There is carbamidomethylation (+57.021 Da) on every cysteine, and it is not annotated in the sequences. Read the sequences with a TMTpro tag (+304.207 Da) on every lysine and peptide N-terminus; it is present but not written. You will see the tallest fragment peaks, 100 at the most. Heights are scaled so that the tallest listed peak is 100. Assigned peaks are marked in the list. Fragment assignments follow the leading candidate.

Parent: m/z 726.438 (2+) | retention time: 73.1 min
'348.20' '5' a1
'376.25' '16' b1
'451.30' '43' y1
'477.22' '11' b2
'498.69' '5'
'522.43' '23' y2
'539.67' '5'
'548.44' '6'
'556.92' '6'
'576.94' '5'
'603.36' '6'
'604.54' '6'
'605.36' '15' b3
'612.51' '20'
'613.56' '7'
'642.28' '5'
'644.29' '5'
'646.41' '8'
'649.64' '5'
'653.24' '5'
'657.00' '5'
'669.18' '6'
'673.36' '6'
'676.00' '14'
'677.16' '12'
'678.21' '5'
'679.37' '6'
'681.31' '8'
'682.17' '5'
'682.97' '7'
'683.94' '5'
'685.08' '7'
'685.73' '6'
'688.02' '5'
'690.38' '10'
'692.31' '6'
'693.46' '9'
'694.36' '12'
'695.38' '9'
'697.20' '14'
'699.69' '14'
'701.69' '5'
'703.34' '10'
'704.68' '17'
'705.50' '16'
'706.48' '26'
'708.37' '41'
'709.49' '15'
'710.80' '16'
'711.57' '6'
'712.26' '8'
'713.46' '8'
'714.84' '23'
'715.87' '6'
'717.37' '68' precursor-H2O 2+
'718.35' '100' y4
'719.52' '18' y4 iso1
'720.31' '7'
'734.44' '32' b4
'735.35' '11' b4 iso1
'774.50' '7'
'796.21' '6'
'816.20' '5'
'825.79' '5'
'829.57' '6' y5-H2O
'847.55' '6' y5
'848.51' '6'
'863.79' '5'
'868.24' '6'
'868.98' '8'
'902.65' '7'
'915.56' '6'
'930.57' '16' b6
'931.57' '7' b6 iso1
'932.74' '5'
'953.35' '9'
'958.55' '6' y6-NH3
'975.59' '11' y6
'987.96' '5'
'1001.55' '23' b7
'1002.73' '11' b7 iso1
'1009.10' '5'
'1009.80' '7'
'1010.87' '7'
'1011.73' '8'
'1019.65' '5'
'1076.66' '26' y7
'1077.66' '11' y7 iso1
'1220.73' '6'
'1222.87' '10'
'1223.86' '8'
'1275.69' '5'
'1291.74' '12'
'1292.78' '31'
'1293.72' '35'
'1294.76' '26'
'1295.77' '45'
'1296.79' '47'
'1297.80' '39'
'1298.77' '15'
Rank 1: ATQEPVAK (99%)
PTMs: only the fixed ones; Chemical formula: C52[13C]14H112N12[15N]4O19; Monoisotopic mass: 1450.8641 Da; Explained intensity: 35%; Bond coverage: 6 of 7; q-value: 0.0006; Organism: Homo sapiens; Stretches of unproven order: P5-V6

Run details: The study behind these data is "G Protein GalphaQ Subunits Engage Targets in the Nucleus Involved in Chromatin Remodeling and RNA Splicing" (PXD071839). In terms of species, the sample is from Homo sapiens. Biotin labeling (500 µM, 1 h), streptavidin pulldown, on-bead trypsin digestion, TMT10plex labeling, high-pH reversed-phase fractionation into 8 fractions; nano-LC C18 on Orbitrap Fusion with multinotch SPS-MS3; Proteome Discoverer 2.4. Experimental condition: strain: HEK293A; material: cells; extract: streptavidin pulldown of biotinylated proteins; multiplexed conditions: Galphaq(Q209L)-TurboID, Galphaq(wild type)-TurboID, TurboID-CaaX control. Proteolysis was carried out with trypsin. Spectra were recorded on Orbitrap Fusion using CID fragmentation. Fragment m/z values are accurate only to about 0.5.